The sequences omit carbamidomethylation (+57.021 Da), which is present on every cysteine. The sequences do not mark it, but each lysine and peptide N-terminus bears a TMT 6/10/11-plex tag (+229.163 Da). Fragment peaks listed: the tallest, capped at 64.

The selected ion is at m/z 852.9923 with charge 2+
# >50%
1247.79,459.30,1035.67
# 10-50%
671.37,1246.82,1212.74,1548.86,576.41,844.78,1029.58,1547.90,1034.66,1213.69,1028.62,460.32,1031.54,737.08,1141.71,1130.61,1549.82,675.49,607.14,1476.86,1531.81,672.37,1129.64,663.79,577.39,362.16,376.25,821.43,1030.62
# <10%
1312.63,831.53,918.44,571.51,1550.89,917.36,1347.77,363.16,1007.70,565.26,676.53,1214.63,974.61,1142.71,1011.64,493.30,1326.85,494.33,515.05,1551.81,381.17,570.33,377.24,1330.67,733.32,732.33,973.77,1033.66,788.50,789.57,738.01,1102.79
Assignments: 376.25: y1; 576.41: y3; 675.49: y4; 676.53: y4+i; 732.33: b4; 788.50: y5; 917.36: b6; 973.77: y7; 1129.64: b8; 1312.63: b10-NH3
Interpretation: ENMQNAIVSIK, probability 0.90
Modified residues: only the fixed ones | Calculated monoisotopic mass: 1703.9646 Da | Precursor mass error: +3.2 ppm | Explained intensity: 10% | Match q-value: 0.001 | Protein match: Inactive phospholipase C-like protein 1 (PLCL1, Q15111) | Residues: 902-912 | Species: Homo sapiens | Measured neutral mass: 1703.970 Da | Residues whose order the peaks leave open: E1-Q4, N5-A6, S9-I10

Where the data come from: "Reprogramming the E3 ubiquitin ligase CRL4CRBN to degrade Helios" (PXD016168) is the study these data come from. Derived from Homo sapiens. Conditions of this sample: run type: fraction series; strain: Jurkat; material: cells; health: T-cell acute lymphoblastic leukemia cell line; time: 4 hours; tmt channels: vehicle (DMSO) x3, ALV1 1 µM, ALV2 1 µM; fraction: 7. Protease: trypsin. The peptide ions were fragmented by CID; the mass spectrometer was Orbitrap Fusion Lumos. Fragment tolerance: 0.5 m/z.